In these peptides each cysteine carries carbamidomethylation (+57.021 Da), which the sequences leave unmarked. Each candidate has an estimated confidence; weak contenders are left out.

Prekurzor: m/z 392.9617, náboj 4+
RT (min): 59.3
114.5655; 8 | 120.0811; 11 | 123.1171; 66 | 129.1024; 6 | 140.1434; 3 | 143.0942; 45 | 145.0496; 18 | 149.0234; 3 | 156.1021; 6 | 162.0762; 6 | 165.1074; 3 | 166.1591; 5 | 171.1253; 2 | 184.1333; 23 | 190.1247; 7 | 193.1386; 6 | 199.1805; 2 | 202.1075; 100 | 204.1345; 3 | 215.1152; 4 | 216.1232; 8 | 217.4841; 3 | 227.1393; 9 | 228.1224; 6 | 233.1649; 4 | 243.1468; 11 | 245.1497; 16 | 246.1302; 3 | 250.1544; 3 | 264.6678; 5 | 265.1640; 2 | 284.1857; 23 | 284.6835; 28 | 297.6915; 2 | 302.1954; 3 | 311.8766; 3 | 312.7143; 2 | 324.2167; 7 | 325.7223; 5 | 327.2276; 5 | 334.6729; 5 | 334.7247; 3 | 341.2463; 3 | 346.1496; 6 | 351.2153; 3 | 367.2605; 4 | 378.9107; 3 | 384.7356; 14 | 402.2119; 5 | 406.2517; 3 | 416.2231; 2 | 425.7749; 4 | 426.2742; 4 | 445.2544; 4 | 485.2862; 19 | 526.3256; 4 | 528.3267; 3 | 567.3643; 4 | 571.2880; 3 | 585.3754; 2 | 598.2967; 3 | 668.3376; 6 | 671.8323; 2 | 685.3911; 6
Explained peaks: 120.0811: Imm-F | 129.1024: y1-H2O | 199.1805: a2 | 204.1345: y2 | 334.6729: y6++ | 571.2880: y5 | 598.2967: y10++ | 668.3376: y6 | 671.8323: y11++
Top hit: ILFDKFHPGYFGK - 90%
Modified residues: none
Chemical formula: C79H109N17O17
Monoisotopic mass: 1567.8187 Da
Mass error: -0.7 ppm
Explained intensity: 7%
Bond coverage: 5 of 12
From protein: Large ribosomal subunit protein uL15/eL18 domain-containing protein (Esi_0032_0042, D7FX12)
Position in protein: 43-55
Taxon: Ectocarpus siliculosus
Residues the ladder does not order: D4-H7, G9-F11, G12-K13

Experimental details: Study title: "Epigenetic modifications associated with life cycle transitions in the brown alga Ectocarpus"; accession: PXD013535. Sample species: Ectocarpus siliculosus. Recorded for this sample: strain: Ec32; material: histones from isolated nuclei; extract: acid-extracted histones, SDS-PAGE gel band, protease digest. Proteins were cut into peptides with trypsin. Fragmentation by HCD; spectra measured on Q Exactive HF-X.